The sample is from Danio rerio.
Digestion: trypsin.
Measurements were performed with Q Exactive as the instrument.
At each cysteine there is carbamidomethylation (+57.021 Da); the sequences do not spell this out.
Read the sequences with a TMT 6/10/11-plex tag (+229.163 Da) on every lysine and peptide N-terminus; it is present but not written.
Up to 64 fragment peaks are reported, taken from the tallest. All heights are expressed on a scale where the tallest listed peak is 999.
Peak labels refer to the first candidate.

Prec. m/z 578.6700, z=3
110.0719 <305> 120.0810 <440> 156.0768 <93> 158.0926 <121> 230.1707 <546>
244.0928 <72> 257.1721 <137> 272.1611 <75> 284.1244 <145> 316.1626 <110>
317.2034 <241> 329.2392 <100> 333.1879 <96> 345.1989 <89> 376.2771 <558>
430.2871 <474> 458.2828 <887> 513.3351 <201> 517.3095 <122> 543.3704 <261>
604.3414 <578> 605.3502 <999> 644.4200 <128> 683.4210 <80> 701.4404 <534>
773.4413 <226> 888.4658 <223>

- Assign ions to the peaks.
  110.0719,imm. H
120.0810,imm. F
230.1707,intact tag
257.1721,y2++
272.1611,internal ITG
317.2034,b1
376.2771,y1
430.2871,b2
513.3351,y2
543.3704,b3
644.4200,b4
701.4404,b5

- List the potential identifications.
  * SIITGIEMFHK - 99%
Apparently also in the isolation window: VEFPADQLSALTGR/3 at m/z 578.32, with y3 333.1879, b2 458.2828, y5 517.3095, y6 604.3414, b3 605.3502, b5 773.4413, b6 888.4658